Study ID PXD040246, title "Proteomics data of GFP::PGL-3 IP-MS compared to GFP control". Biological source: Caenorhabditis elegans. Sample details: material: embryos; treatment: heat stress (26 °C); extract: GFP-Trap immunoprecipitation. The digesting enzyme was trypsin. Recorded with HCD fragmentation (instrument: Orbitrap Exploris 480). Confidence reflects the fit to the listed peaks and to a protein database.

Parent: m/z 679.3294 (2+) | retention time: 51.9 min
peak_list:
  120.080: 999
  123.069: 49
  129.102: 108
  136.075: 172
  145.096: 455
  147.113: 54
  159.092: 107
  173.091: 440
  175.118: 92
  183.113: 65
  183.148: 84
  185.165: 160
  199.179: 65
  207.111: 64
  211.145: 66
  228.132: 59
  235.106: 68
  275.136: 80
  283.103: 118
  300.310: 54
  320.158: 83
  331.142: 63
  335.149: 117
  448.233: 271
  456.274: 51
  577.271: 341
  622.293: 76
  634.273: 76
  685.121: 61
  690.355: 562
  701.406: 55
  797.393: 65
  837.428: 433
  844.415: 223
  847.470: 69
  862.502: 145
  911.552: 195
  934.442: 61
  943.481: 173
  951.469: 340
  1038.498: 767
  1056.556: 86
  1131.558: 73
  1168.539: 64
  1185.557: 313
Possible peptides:
  TAFSNFLEIC(cam)R 99%
Modifications: carbamidomethylation on C10 | Calculated mass: 1356.6496 Da | Mass error: -4.0 ppm | Share of listed intensity explained: 67% | Cleavages seen: 9 of 10 | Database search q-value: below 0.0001 | Protein: Eukaryotic translation initiation factor 2 subunit 2 (eif-2beta, Q21230) | Species: Caenorhabditis elegans | Order taken from the database: T1-A2
Marked peaks: [(120.080, "immonium F"), (145.096, "a2+"), (173.091, "b2+"), (175.118, "y1+"), (207.111, "int(FS-CO)"), (235.106, "int(FS)"), (320.158, "b3+"), (335.149, "y2+"), (448.233, "y3+"), (577.271, "y4+"), (690.355, "y5+"), (837.428, "y6+"), (934.442, "y7-NH3+"), (951.469, "y7+"), (1038.498, "y8+"), (1168.539, "y9-NH3+"), (1185.557, "y9+")]